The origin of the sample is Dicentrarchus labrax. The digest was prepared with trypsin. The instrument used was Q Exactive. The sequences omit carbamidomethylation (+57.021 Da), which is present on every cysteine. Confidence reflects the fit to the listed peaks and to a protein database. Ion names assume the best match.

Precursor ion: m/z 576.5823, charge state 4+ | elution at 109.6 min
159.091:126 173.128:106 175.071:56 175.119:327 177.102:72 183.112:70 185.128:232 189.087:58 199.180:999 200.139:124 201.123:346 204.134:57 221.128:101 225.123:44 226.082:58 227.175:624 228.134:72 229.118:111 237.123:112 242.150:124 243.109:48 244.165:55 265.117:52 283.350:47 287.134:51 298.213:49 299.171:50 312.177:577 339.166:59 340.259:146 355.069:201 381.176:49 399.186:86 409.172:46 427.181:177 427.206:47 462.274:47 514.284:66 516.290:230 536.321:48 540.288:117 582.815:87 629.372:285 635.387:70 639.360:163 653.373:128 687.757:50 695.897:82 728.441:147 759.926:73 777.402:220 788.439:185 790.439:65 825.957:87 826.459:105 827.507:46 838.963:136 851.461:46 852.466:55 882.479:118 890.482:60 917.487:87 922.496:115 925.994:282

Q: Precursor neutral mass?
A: 2302.300 Da, i.e. (m/z − 1.00728) × 4.

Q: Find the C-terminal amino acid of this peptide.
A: R, that is, arginine.

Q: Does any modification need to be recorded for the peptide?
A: No, there is none to report.

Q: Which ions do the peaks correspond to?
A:
mz,ion
175.12,y1 +R
514.28,y10^2
582.82,y11^2 +H
639.36,y12^2 +L
695.90,y13^2 +L
759.93,y14^2 +Q
788.44,y15^2 +G
838.96,y16^2 +T
882.48,y17^2 +S
925.99,y18^2 +S
227.18,b2 +IL
340.26,b3 +L
917.49,y18-NH3^2
199.18,a2
173.13,internal LS-CO
175.07,internal SS
183.11,internal LS-H2O
189.09,internal ST
201.12,internal LS
228.13,internal IGG
242.15,internal QL
287.13,internal TGQ
299.17,internal GQL

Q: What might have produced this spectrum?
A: ILLLSSTGQLLHVIGGPESGRR
Confidence in the match: 85%
Could also be: -

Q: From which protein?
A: NHL repeat-containing protein 2 (A0A8C4DE57), residues 243 to 264; it is shared, with other genes numbering 5.

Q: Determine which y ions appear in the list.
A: y1, y10, y11, y12, y13, y14, y15, y16, y17 and y18.